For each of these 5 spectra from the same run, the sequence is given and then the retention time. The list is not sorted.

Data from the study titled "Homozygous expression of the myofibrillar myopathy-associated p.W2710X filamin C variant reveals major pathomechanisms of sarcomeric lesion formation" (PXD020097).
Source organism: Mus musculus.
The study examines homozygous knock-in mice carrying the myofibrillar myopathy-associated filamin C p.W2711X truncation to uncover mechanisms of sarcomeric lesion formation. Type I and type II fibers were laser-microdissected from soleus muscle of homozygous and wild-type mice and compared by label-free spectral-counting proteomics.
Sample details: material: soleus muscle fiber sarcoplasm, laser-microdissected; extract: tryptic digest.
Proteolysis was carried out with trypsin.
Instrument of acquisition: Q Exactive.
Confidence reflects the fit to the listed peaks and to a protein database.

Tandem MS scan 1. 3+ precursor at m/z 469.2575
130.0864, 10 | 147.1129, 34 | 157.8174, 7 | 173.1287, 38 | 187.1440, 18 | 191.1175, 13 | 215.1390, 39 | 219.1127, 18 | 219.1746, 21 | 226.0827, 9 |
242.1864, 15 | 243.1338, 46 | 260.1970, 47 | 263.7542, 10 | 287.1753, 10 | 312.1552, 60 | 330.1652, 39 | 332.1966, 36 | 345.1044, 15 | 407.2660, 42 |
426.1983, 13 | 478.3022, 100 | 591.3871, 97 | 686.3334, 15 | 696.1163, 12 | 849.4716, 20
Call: IESLNEEIAFLK
Chance of being right: 0.99
Alternatives: n/a
Matched peaks: 130.0864 (y1-NH3) | 147.1129 (y1) | 191.1175 (internal AF-CO) | 215.1390 (a2) | 219.1127 (internal AF) | 242.1864 (y2-H2O) | 243.1338 (b2) | 260.1970 (y2) | 312.1552 (b3-H2O) | 330.1652 (b3) | 332.1966 (internal IAF) | 407.2660 (y3) | 478.3022 (y4) | 591.3871 (y5) | 686.3334 (b6) | 849.4716 (y7)
Recorded at 75.4 min

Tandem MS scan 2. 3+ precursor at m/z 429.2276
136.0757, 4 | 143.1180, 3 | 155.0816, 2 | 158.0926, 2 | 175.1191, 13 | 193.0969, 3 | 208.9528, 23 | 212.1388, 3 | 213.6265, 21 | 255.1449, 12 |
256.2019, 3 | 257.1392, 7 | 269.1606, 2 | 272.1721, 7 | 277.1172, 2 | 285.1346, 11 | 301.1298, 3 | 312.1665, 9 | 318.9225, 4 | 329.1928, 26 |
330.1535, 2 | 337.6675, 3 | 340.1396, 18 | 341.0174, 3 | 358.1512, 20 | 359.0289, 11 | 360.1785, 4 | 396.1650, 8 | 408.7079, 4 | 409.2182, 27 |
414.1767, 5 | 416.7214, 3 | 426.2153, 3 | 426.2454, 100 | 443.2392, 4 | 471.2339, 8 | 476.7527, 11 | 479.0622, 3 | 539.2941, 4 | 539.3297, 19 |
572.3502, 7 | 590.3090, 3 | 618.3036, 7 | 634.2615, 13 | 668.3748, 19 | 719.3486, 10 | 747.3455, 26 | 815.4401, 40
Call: LGYHFELPGPR
Chance of being right: 0.99
Alternatives: n/a
Matched peaks: 136.0757 (immonium Y) | 143.1180 (a2) | 155.0816 (internal PG) | 158.0926 (y1-NH3) | 175.1191 (y1) | 213.6265 (y4 2+) | 255.1449 (y2-NH3) | 257.1392 (internal HF-CO) | 272.1721 (y2) | 277.1172 (internal FE) | 285.1346 (internal HF) | 301.1298 (internal YH) | 312.1665 (y3-NH3) | 329.1928 (y3) | 358.1512 (internal GYH) | 396.1650 (internal HFE-H2O) | 409.2182 (y4-NH3) | 414.1767 (internal HFE) | 426.2454 (y4) | 443.2392 (a4) | 471.2339 (b4) | 476.7527 (y8 2+) | 539.3297 (y5) | 590.3090 (a5) | 618.3036 (b5) | 668.3748 (y6) | 719.3486 (a6) | 747.3455 (b6) | 815.4401 (y7)
Recorded at 56.9 min

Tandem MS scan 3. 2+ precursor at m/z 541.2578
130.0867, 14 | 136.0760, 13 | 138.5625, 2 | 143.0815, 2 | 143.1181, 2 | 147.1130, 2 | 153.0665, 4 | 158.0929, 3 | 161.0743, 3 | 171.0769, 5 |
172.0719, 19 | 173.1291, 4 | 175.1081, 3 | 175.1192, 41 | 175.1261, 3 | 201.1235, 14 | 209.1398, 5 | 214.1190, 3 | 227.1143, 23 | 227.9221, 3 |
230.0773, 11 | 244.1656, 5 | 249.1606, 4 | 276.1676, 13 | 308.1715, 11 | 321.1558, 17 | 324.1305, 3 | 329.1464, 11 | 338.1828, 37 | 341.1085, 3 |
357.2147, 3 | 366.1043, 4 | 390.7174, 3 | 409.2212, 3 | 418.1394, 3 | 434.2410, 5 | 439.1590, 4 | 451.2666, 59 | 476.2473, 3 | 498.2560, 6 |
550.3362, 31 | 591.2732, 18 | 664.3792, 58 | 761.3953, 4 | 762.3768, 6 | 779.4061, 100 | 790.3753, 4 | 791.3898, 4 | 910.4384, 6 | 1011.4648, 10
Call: GGGMDNVLYR
Chance of being right: 0.99
Alternatives: n/a
Matched peaks: 136.0760 (immonium Y) | 158.0929 (y1-NH3) | 172.0719 (b3) | 175.1192 (y1) | 214.1190 (internal NV) | 230.0773 (internal DN) | 321.1558 (y2-NH3) | 329.1464 (internal DNV) | 338.1828 (y2) | 418.1394 (b5) | 434.2410 (y3-NH3) | 451.2666 (y3) | 550.3362 (y4) | 664.3792 (y5) | 761.3953 (y6-H2O) | 762.3768 (y6-NH3) | 779.4061 (y6) | 910.4384 (y7)
Recorded at 42.7 min

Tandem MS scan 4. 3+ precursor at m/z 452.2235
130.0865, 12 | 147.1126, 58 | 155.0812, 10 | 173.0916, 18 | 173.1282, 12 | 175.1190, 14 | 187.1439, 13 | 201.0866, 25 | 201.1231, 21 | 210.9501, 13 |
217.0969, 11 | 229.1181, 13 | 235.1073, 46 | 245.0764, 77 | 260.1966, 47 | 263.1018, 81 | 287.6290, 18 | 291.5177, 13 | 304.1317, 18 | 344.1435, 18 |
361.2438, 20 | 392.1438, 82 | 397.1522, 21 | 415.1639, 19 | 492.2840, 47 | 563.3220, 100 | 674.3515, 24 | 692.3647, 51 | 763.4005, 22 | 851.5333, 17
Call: FDEVTAEAMTLK
Chance of being right: 0.99
Alternatives: n/a
Matched peaks: 130.0865 (y1-NH3) | 147.1126 (y1) | 155.0812 (internal TA-H2O) | 173.0916 (internal TA) | 173.1282 (internal VT-CO) | 201.0866 (internal AE) | 201.1231 (internal VT) | 229.1181 (internal EV) | 235.1073 (a2) | 245.0764 (internal DE) | 260.1966 (y2) | 263.1018 (b2) | 304.1317 (internal AMT) | 344.1435 (internal DEV) | 361.2438 (y3) | 392.1438 (b3) | 492.2840 (y4) | 563.3220 (y5) | 674.3515 (y6-H2O) | 692.3647 (y6) | 763.4005 (y7)
Recorded at 60.9 min

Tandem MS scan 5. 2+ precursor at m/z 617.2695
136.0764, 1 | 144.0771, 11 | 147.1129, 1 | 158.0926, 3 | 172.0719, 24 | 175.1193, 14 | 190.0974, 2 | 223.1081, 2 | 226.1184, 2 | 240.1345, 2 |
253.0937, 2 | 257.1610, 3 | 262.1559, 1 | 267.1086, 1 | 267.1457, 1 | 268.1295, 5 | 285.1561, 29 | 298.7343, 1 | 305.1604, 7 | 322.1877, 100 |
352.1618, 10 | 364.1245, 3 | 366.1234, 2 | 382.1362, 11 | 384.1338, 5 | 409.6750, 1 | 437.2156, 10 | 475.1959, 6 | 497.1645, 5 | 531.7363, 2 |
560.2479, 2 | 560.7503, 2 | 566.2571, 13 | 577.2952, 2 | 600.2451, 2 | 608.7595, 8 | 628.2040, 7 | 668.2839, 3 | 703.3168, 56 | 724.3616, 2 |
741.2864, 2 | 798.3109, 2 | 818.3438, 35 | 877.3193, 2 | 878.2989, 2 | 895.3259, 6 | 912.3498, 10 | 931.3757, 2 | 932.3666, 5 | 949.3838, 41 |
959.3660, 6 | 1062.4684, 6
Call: NGLMDHEDFR
Chance of being right: 0.99
Alternatives: n/a
Matched peaks: 144.0771 (a2) | 158.0926 (y1-NH3) | 172.0719 (b2) | 175.1193 (y1) | 253.0937 (internal DH) | 257.1610 (a3) | 267.1086 (internal HE) | 267.1457 (b3-H2O) | 268.1295 (b3-NH3) | 285.1561 (b3) | 305.1604 (y2-NH3) | 322.1877 (y2) | 352.1618 (y5 2+) | 364.1245 (internal DHE-H2O) | 382.1362 (internal DHE) | 384.1338 (internal MDH) | 409.6750 (y6 2+) | 437.2156 (y3) | 475.1959 (y7 2+) | 497.1645 (internal DHED) | 531.7363 (y8 2+) | 560.2479 (y9 2+) | 560.7503 (y9 2+ 13C) | 566.2571 (y4) | 608.7595 (p-NH3 2+) | 668.2839 (b6) | 703.3168 (y5) | 818.3438 (y6) | 895.3259 (b8-NH3) | 912.3498 (b8) | 931.3757 (y7-H2O) | 949.3838 (y7) | 1062.4684 (y8)
Recorded at 36.4 min